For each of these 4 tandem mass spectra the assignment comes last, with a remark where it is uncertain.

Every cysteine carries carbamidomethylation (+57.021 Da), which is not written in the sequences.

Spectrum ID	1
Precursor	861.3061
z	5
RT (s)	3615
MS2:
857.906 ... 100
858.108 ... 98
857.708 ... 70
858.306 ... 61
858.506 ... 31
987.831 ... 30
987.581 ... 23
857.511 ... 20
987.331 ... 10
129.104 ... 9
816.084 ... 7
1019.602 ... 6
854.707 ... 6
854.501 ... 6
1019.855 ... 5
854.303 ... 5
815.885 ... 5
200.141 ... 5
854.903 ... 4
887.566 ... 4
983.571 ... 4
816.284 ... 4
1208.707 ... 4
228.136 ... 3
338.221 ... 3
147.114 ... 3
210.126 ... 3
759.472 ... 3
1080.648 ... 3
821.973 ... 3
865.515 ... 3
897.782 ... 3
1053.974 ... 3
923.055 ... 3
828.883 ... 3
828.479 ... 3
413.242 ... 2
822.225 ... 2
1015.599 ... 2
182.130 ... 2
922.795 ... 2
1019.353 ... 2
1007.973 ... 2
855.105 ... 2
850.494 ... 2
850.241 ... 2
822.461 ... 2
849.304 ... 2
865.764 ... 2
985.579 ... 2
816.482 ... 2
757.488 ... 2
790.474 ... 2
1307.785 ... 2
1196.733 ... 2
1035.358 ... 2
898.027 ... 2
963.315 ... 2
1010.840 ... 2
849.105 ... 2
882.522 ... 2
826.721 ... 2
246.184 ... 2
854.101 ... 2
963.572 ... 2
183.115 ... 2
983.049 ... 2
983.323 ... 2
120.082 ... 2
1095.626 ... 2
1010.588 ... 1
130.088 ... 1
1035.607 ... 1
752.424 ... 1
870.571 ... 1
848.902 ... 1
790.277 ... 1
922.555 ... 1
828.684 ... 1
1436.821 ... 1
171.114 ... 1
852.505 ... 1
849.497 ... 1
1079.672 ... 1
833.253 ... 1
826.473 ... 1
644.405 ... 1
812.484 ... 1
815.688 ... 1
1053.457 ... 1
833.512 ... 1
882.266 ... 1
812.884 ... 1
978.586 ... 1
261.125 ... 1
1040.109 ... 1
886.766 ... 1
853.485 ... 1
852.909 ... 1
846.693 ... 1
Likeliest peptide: QVKPYVEEGLHPQIIIRAFRTATQLAVNKIKEIAVTVK as its M+1 isotope [tentative, 55%]
Interpreted peaks: 120.082 Imm-F, 129.104 y1-H2O, 130.088 y1-NH3, 147.114 y1, 200.141 a2, 210.126 b2-H2O, 228.136 b2, 246.184 y2, 338.221 b3-H2O, 759.472 y7, 815.688 y36^5, 815.885 y36^5 isotope, 816.084 y36^5 2nd isotope, 816.284 y36^5 3rd isotope, 857.511 p-H2O^5, 857.708 p-NH3^5, 857.906 p-NH3^5 isotope, 858.108 p-NH3^5 2nd isotope, 858.306 p-NH3^5 3rd isotope, 887.566 y8, 1436.821 b25-NH3++

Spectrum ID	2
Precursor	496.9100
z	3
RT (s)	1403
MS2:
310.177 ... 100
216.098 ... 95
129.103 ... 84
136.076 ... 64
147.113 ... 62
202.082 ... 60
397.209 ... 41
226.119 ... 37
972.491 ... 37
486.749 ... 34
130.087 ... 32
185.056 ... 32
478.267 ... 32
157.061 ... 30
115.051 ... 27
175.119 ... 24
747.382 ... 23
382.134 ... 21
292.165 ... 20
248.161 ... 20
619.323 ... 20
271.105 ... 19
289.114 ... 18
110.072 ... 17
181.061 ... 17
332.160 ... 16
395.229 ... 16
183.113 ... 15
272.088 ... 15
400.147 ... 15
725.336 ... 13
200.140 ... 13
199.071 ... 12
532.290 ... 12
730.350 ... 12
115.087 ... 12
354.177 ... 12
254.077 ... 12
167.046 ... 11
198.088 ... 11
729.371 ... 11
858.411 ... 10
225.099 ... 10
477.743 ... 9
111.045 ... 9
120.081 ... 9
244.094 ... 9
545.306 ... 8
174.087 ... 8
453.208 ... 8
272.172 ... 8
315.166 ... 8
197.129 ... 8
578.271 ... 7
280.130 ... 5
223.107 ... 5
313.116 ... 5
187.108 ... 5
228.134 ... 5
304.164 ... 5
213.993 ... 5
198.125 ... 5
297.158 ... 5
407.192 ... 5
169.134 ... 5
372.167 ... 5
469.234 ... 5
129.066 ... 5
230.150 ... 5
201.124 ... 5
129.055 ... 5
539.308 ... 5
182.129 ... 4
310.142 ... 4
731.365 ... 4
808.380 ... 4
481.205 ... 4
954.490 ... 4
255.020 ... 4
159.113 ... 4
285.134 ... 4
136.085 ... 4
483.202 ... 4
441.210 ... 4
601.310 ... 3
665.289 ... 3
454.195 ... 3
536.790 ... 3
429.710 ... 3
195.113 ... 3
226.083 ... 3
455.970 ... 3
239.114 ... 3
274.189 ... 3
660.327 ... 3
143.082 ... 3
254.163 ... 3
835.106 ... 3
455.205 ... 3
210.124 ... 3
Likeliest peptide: SNSQ(deam)VPQQSHFTK [fairly confident, 85%] or SNSQVPQQSHFTK as its M+1 isotope [doubtful, 10%]
A deamidated peptide is hard to tell from a heavier isotope of the unmodified one.
Interpreted peaks, taking the likeliest candidate: 110.072 Imm-H, 120.081 Imm-F, 129.103 y1-H2O, 130.087 y1-NH3, 147.113 y1, 174.087 a2, 185.056 b2-NH3, 202.082 b2, 230.150 y2-H2O, 248.161 y2, 271.105 b3-H2O, 272.088 b3-NH3, 289.114 b3, 354.177 internal PQQ, 372.167 internal SHF, 395.229 y3, 400.147 b4-H2O, 429.710 y7-NH3++, 441.210 internal PQQS, 477.743 y8-H2O++, 486.749 y8++, 532.290 y4, 578.271 internal PQQSH, 601.310 y5-H2O, 619.323 y5, 725.336 internal PQQSHF, 729.371 y6-H2O, 730.350 y6-NH3, 747.382 y6, 858.411 y7-NH3, 972.491 y8

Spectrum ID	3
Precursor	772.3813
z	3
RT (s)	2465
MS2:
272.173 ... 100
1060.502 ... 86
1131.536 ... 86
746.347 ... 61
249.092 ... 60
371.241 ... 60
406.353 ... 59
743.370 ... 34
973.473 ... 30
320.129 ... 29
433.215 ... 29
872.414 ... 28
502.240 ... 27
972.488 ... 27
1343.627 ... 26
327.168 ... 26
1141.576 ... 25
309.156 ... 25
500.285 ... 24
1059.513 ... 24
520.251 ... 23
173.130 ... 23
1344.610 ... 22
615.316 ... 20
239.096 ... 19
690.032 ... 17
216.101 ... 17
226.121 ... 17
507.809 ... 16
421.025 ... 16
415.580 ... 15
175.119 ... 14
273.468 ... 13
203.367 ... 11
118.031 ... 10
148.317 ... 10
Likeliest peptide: M(ox)TAISPEPQTLASTEQNEVPR [confident, 98%]
Interpreted peaks: 175.119 y1, 226.121 internal PQ, 249.092 b2, 272.173 y2, 309.156 internal PQT-H2O, 320.129 b3, 327.168 internal PQT, 371.241 y3, 433.215 b4, 500.285 y4, 502.240 b5-H2O, 520.251 b5, 746.347 b7, 972.488 y8, 1059.513 y9

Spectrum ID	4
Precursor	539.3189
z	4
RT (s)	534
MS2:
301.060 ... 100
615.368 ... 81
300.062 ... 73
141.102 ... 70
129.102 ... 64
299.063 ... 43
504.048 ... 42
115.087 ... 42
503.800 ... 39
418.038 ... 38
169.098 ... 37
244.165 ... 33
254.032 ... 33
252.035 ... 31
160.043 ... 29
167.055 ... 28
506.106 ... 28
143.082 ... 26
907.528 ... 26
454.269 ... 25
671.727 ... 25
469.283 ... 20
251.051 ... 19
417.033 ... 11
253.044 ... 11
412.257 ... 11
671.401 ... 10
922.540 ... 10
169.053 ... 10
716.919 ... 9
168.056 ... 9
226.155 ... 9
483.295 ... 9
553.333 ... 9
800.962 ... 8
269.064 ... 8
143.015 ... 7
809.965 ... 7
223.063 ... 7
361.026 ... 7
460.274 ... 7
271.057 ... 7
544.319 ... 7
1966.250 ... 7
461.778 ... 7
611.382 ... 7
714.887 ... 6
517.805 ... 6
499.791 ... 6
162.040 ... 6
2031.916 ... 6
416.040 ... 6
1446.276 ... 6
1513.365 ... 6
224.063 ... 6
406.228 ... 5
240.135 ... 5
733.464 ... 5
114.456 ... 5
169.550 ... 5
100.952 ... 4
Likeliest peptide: AAPAPKAQKGQKAPAQKAPAPK [fairly confident, 90%]
Interpreted peaks: 115.087 a2, 129.102 y1-H2O, 143.082 b2, 226.155 y2-H2O, 240.135 b3, 244.165 y2, 412.257 y4, 454.269 y9++, 483.295 y5, 503.800 y20++++, 504.048 y20++++ isotope, 611.382 y6, 615.368 y18+++, 671.401 y20+++, 809.965 y16++, 907.528 y9, 922.540 y18++

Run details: The material is from Homo sapiens. Digestion was done with trypsin. Precursors were fragmented using HCD.